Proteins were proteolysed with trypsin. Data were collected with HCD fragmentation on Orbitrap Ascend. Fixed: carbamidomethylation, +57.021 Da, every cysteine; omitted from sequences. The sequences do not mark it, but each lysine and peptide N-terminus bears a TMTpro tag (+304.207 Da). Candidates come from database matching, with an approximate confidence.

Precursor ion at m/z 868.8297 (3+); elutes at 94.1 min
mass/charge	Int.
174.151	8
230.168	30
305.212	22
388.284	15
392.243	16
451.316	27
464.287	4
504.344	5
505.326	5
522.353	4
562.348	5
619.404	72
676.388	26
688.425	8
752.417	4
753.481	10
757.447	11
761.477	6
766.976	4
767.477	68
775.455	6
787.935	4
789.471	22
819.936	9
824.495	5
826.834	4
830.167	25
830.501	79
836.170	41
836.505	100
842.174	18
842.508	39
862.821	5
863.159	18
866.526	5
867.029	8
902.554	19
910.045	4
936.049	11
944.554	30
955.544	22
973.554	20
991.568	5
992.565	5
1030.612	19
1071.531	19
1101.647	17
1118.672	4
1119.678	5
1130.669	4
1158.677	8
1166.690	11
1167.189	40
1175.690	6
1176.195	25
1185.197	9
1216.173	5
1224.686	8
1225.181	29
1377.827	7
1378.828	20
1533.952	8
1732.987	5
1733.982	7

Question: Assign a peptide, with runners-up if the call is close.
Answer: SLGNILQAKPTSS(ph)PAK
Probability: 98%

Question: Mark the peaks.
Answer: {"451.316": "y1", "522.353": "y2", "619.404": "y3", "1071.531": "y7", "752.417": "y8(2+)", "787.935": "y9(2+)", "392.243": "b1", "505.326": "b2", "562.348": "b3", "676.388": "b4", "789.471": "b5", "902.554": "b6", "1030.612": "b7", "1101.647": "b8", "1533.952": "b9", "767.477": "b9(2+)", "866.526": "b11(2+)", "910.045": "b12(2+)", "504.344": "y2-18", "688.425": "y4-98", "775.455": "y5-98", "973.554": "y7-98", "944.554": "b13-98(2+)", "761.477": "a5", "836.170": "precursor-98(3+)", "862.821": "precursor-18(3+)", "863.159": "precursor-17(3+)", "305.212": "whole tag", "836.505": "precursor-98(3+) 13C", "867.029": "b11(2+) 13C"}

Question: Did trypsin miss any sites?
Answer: No.

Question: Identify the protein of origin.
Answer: Treacle protein (TCOF1, Q13428, Homo sapiens), residues 571 to 586.

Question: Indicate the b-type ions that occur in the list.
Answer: b1, b2, b3, b4, b5, b6, b7, b8, b9, b11 and b12.

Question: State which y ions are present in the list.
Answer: y1, y2, y3, y7, y8 and y9.